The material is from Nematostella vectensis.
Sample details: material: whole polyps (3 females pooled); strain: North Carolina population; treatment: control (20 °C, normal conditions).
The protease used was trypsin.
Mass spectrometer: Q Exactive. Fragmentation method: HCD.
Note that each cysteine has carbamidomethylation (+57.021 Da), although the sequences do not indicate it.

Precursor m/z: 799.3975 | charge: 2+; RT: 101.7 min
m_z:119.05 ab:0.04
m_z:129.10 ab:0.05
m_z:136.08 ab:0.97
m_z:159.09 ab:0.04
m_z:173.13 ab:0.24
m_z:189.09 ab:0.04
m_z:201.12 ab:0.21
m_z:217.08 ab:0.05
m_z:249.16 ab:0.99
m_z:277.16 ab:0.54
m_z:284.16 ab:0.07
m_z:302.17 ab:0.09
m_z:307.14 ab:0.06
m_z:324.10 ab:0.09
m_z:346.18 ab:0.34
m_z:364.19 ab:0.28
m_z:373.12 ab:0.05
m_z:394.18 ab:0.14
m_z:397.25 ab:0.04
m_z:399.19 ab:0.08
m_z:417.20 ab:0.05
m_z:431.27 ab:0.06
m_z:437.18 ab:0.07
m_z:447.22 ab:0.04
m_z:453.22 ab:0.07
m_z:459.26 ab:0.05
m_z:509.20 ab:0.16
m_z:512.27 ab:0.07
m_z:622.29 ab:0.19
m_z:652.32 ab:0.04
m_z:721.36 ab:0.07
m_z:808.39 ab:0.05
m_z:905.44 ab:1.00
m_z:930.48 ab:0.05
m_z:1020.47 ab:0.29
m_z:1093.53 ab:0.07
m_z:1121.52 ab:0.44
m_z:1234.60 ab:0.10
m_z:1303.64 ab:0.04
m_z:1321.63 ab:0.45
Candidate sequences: {"YLSLTDPSVLDSCK": "99%"}
PTMs: only the fixed ones
Elemental formula: C69H112N16O25S
Precursor mass error: +6.2 ppm
Explained intensity: 93%
Backbone bonds with an ion: 11 of 13
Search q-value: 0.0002
Neutral mass: 1596.780 Da
Residues whose order the peaks leave open: Y1-L2, C13-K14
Peaks accounted for: y8 905.44, a2 249.16, immonium Y 136.08, b2 277.16, y12 1321.63, y10 1121.52, b3-H2O 346.18, y9 1020.47, b3 364.19, internal LS-CO 173.13, internal LS 201.12, y5 622.29, y4 509.20, y3 394.18, y11 1234.60, internal SLT 302.17, internal DPSV 399.19, internal PSV 284.16, internal PSVLD 512.27, y6 721.36, y8 2+ 453.22, y2 307.14, y7 808.39, internal SLTD 417.20, b4-H2O 459.26, y1-H2O 129.10, internal TD 217.08, internal PSVL 397.25, y12-H2O 2+ 652.32, internal TD-CO 189.09, y12-H2O 1303.64